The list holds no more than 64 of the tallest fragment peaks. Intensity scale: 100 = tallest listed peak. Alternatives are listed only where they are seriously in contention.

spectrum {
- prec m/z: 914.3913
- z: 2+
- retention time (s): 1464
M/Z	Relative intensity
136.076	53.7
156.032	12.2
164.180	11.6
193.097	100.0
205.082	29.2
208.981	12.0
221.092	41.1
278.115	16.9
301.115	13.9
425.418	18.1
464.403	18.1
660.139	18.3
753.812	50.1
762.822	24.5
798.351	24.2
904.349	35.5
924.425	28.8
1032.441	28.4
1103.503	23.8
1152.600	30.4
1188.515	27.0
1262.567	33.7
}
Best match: GYGGGSSSGGHKSSSSGSVGE (0.90)
PTMs: none | Elemental formula: C71H110N24O33 | Precursor mass error: +0.7 ppm | Explained intensity: 72% | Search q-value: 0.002 | From protein: Keratin, type I cytoskeletal 10 (KRT10, P13645) | Location: 556-576 | Species: Homo sapiens | Order taken from the database: G1-Y2, G4-S7, S8-H11, S13-S18, G20-E21
Identified fragments: 205.08 = y(2), 924.43 = y(10), 1262.57 = y(14), 221.09 = b(2), 278.12 = b(3), 904.35 = b(11), 1032.44 = b(12), 762.82 = b(18)^2+, 1188.52 = b(14)-H2O, 753.81 = b(18)-H2O^2+, 193.10 = a(2), 136.08 = imm Y

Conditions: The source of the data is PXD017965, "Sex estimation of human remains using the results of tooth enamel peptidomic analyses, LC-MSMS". Taxonomy: Homo sapiens. Enamel etched with 1.5 M HCl (three 4-min or one 10-min incubation), dried, desalted on SDB-XC StageTips; nanoLC on 50 cm C18 column, Q Exactive Plus, data-dependent HCD MS/MS. Recorded for this sample: material: tooth enamel (archaeological remains). Enzyme field: none; sample not digested.